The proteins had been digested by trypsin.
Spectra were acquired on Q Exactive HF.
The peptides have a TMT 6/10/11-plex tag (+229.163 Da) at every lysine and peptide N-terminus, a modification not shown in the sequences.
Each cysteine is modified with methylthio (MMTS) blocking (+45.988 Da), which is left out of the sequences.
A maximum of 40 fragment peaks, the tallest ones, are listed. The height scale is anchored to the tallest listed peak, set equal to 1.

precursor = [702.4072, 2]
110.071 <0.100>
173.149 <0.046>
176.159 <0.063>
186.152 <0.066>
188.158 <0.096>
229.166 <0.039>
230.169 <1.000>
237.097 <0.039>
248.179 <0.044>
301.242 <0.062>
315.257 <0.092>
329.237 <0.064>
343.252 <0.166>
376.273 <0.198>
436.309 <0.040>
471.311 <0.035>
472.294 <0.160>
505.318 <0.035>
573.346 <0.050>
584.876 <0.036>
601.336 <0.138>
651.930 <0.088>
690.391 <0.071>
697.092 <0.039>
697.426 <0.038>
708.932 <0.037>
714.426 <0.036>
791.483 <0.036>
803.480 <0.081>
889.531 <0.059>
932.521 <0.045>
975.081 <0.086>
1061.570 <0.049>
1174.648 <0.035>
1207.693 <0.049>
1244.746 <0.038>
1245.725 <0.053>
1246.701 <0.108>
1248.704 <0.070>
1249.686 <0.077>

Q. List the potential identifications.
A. LEELGQEK (very strong)

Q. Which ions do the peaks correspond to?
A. [(230.169, "whole tag"), (315.257, "a1"), (343.252, "b1"), (376.273, "y1"), (472.294, "b2"), (505.318, "y2"), (573.346, "a3"), (601.336, "b3"), (690.391, "y4"), (714.426, "b4"), (803.480, "y5"), (932.521, "y6"), (1061.570, "y7")]